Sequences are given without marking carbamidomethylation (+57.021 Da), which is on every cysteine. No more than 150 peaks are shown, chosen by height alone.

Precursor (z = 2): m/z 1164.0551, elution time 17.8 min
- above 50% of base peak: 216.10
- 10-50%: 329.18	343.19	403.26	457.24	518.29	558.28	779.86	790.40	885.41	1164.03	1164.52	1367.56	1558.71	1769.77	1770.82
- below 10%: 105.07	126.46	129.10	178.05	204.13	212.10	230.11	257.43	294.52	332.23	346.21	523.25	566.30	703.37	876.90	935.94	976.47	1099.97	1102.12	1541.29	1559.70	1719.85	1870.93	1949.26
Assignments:
y(1)-H2O	129.10
y(2)	204.13
PN internal	212.10
b(2)	216.10
QT internal	230.11
b(3)	329.18
y(3)	332.23
IQT internal	343.19
y(4)	403.26
b(4)	457.24
y(5)	518.29
b(5)	558.28
y(7)	703.37
y(14)²⁺	779.86
y(8)	790.40
y(16)-NH3²⁺	876.90
y(16)²⁺	885.41
y(17)²⁺	935.94
y(9)	976.47
y(14)	1558.71
Putative peptide: SQIQTPNPNQDQWSGQN[+0.9840]AKGK
Estimated probability: 0.99
Next best: -
PTMs: deamidation on N17 | Molecular formula: C97H151N31O36 | Monoisotopic mass: 2326.0938 Da | Explained intensity: 61% | Cleavages seen: 12 of 20 | Protein match: Semenogelin-2 (SEMG2, Q02383) | Residues the ladder does not order: S1-Q2, P6-N7, P8-Q12, G15-Q16, G20-K21

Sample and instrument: Sample: Homo sapiens. Experimental condition: material: ejaculated spermatozoa. Proteolytic enzyme: trypsin. The fragmentation method was HCD.